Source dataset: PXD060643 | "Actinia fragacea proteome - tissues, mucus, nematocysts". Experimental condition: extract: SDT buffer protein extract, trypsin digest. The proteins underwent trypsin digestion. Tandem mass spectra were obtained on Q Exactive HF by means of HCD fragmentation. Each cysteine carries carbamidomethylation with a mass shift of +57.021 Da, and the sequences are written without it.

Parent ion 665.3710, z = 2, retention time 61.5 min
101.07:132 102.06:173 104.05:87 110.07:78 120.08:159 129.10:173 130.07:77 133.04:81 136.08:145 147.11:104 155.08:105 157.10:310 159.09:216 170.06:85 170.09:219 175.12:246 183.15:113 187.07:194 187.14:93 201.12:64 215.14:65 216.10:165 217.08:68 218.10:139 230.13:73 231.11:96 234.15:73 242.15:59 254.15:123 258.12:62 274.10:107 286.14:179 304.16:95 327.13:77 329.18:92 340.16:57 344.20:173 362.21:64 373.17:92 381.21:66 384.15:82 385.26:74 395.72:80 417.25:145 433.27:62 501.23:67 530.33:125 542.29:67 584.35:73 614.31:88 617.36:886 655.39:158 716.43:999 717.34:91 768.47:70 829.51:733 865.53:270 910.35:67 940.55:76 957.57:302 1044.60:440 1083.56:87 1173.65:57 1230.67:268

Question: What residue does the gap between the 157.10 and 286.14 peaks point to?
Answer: Here the gap is 129.04, a match for glutamate (E) with its residue mass of 129.04.

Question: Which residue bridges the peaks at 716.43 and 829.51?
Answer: The gap comes to 113.08. The residue that fits is leucine or isoleucine (L/I), residue mass 113.08.

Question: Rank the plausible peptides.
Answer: VGESQLVSLLER
Probability correct: 99%

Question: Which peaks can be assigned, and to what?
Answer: immonium Q = 101.07 | immonium E = 102.06 | a2 = 129.10 | b2 = 157.10 | y1 = 175.12 | int GE = 187.07 | int SL = 201.12 | int SQ = 216.10 | int ES = 217.08 | int QL = 242.15 | int GES = 274.10 | b3 = 286.14 | y2 = 304.16 | int SQL = 329.18 | b4 = 373.17 | y3 = 417.25 | b5 = 501.23 | y4 = 530.33 | b6 = 614.31 | y5 = 617.36 | y6 = 716.43 | y7 = 829.51 | y8-NH3 = 940.55 | y8 = 957.57 | y9 = 1044.60 | y10 = 1173.65 | y11 = 1230.67

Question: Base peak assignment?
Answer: m/z 716.43 is labelled y6, which refers to the last 6 residues (VSLLER), charge 1+.

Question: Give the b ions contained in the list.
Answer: b2, b3, b4, b5 and b6.

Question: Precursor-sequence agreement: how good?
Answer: The deviation from the calculated m/z of 665.3723 is -1.9 ppm.